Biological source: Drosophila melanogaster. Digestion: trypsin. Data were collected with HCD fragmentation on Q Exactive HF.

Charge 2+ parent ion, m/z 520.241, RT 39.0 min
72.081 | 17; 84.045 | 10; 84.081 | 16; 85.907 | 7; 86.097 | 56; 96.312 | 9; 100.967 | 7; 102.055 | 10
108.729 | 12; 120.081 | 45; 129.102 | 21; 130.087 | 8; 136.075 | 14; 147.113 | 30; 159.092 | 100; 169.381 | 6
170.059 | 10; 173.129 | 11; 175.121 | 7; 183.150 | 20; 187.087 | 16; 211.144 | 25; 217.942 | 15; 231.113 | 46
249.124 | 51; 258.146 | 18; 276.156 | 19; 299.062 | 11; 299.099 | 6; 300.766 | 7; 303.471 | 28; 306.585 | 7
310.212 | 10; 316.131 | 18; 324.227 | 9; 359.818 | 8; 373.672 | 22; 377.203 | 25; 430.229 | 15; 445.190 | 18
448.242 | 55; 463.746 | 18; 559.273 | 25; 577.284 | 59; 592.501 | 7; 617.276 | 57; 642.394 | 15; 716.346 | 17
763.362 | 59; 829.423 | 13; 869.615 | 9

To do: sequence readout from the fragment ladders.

The precursor at m/z 520.241 with charge 2+ has a neutral mass of 1038.467 Da.

Stepping through the y ions from the C-terminus, beginning from water plus a proton (19.018):
y1 147.113: +128.095 = K
y2 276.156: +129.043 = E
y3 377.203: +101.047 = T
y4 448.242: +71.039 = A
y5 577.284: +129.042 = E
y6 763.362: +186.078 = W
Last y ion to whole peptide (MH+): 276.11 = perhaps E + F (order unknown)

The steps fix [276.11 Da]WEATEK, where a mass stands for residues that they leave open.

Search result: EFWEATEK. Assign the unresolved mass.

The gap of 276.11 is EF, calculated 276.111.
Total: 1038.466 Da calculated, 1038.467 Da from the precursor.

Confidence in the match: almost certain, 99%
Ions assigned:
- E-H2O immonium, 84.045
- K-NH3 immonium, 84.081
- a1, 102.055
- F immonium, 120.081
- y1-H2O, 129.102
- y1-NH3, 130.087
- y1, 147.113
- W immonium, 159.092
- a2, 249.124
- y2-H2O, 258.146
- y2, 276.156
- int(WE), 316.131
- y6-NH3^2, 373.672
- y3, 377.203
- y4-H2O, 430.229
- b3-H2O, 445.190
- y4, 448.242
- y5-H2O, 559.273
- y5, 577.284
- y6, 763.362